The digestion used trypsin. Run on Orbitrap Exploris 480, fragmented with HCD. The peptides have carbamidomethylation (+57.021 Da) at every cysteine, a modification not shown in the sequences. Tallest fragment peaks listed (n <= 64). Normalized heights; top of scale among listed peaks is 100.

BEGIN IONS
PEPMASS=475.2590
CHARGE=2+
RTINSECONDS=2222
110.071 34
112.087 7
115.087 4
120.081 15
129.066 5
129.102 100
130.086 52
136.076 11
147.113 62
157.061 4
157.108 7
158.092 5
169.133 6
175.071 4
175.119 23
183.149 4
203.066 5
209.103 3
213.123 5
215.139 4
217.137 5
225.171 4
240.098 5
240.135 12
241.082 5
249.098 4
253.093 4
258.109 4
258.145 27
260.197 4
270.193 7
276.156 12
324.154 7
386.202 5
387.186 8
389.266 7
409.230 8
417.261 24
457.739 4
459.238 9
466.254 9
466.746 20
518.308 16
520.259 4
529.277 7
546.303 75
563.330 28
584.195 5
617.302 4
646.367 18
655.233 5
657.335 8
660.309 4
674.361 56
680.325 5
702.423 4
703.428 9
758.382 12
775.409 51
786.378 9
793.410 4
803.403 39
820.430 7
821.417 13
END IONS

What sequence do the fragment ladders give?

Precursor neutral mass is 948.503 Da (m/z 475.2590, charge state 2+).

y ladder (C-terminus first), start = water + proton (19.018):
y1 147.113: +128.095 = K
y2 276.156: +129.043 = E
y(n) 680.325: +404.169 = residues left unassigned
y(n) 793.410: +113.085 = L/I
Final y -> MH+: 156.10 = R

b fragments, read from the N-terminus, starting with one proton (1.007):
b2 270.193: +269.186 = a mass that would fit L/I + R
b3 417.261: +147.068 = F
b4 546.303: +129.042 = E
b5 674.361: +128.058 = Q
b6 803.403: +129.042 = E
From the final b ion to the whole peptide (MH+ minus water): 128.10 = K

The peptide comes out as RLFEQEK, calculated mass 948.503 Da. The mass differences alone cannot distinguish L from I.

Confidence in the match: 0.99
Assignments:
m/z 112.087: R-NH3 immonium
m/z 120.081: F immonium
m/z 129.102: y1-H2O
m/z 130.086: y1-NH3
m/z 147.113: y1
m/z 240.098: internal EQ-H2O
m/z 258.109: internal EQ
m/z 258.145: y2-H2O
m/z 270.193: b2
m/z 276.156: y2
m/z 386.202: y3-H2O
m/z 387.186: y3-NH3
m/z 389.266: a3
m/z 417.261: b3
m/z 466.254: prec-H2O^2
m/z 466.746: prec-NH3^2
m/z 518.308: a4
m/z 529.277: b4-NH3
m/z 546.303: b4
m/z 646.367: a5
m/z 657.335: b5-NH3
m/z 674.361: b5
m/z 680.325: y5
m/z 775.409: a6
m/z 786.378: b6-NH3
m/z 793.410: y6
m/z 803.403: b6